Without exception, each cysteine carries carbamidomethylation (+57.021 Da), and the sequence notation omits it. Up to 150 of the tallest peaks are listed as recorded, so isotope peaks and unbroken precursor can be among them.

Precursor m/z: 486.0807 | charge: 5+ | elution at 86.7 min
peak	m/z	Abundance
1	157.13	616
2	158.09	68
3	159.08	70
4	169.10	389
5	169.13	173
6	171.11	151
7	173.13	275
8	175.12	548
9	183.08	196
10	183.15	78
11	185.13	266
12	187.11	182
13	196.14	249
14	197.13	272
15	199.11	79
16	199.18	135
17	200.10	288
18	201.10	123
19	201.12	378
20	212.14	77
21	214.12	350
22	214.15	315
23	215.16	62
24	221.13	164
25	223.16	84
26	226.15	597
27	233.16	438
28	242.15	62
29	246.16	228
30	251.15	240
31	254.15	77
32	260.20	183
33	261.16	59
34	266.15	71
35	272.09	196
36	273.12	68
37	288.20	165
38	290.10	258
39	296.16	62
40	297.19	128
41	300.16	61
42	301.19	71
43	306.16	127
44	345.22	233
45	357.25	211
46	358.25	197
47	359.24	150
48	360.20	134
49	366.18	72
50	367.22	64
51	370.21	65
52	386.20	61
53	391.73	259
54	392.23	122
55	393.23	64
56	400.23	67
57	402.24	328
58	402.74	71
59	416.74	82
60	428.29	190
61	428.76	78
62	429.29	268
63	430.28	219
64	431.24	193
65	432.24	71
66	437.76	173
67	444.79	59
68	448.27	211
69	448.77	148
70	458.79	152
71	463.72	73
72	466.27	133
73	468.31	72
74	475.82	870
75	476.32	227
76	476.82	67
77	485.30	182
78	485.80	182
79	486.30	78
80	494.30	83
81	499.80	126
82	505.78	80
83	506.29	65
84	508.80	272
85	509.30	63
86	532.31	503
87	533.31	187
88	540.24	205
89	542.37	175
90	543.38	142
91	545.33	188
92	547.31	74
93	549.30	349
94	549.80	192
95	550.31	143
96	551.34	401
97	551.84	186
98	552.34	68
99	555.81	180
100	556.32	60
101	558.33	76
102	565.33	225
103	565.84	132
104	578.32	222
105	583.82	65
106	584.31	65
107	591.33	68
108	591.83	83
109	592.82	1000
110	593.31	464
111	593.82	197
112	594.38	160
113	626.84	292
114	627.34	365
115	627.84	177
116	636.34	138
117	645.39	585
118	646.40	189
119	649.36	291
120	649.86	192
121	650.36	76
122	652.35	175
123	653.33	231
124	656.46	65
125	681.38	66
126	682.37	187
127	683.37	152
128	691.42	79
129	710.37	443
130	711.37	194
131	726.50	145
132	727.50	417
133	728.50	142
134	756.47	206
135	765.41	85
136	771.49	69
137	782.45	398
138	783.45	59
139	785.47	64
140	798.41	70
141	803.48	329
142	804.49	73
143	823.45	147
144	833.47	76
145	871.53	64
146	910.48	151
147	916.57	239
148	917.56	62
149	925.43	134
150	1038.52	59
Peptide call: AAAPKPKPPASILSSDLHITGNIK [confident, 99%]
Chemical formula: C109H184N30O32
Monoisotopic mass: 2425.3693 Da
Bond coverage: 12 of 23
Source protein: Uncharacterized protein (SPO2231, Q5LR98)
Protein positions: 36-59
Neutral mass: 2425.367 Da
Matched peaks: {"214.12": "b3", "260.20": "y2", "266.15": "int PPA", "272.09": "int SSD-H2O", "273.12": "int TGN", "290.10": "int SSD", "297.19": "int APK", "366.18": "int DLH", "386.20": "int ITGN", "391.73": "y7 2+", "392.23": "y7 2+ 13C", "448.27": "y8 2+", "448.77": "y8 2+ 13C", "466.27": "int PPASI", "505.78": "y9 2+", "506.29": "y9 2+ 13C", "508.80": "b11 2+", "509.30": "b11 2+ 13C", "532.31": "y5", "533.31": "y5 13C", "549.30": "y10 2+", "549.80": "y10 2+ 13C", "550.31": "y10 2+ 13C2", "583.82": "y11-H2O 2+", "584.31": "y11-NH3 2+", "592.82": "y11 2+", "593.31": "y11 2+ 13C", "593.82": "y11 2+ 13C2", "645.39": "y6", "646.40": "y6 13C", "649.36": "y12 2+", "649.86": "y12 2+ 13C", "650.36": "y12 2+ 13C2", "782.45": "y7", "783.45": "y7 13C", "833.47": "y16 2+"}

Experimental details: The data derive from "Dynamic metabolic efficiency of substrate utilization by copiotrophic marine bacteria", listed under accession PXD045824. Organisms in this study: Alteromonas macleodii and Ruegeria pomeroyi DSS-3. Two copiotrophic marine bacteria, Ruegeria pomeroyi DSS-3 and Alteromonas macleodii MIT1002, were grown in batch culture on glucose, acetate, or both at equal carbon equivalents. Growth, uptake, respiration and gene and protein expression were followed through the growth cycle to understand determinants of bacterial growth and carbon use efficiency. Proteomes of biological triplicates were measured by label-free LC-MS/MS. Recorded for this sample: strain: DSS-3; material: cells; medium: acetate. Proteins were proteolysed with trypsin. Measurements were performed with Orbitrap Fusion as the instrument.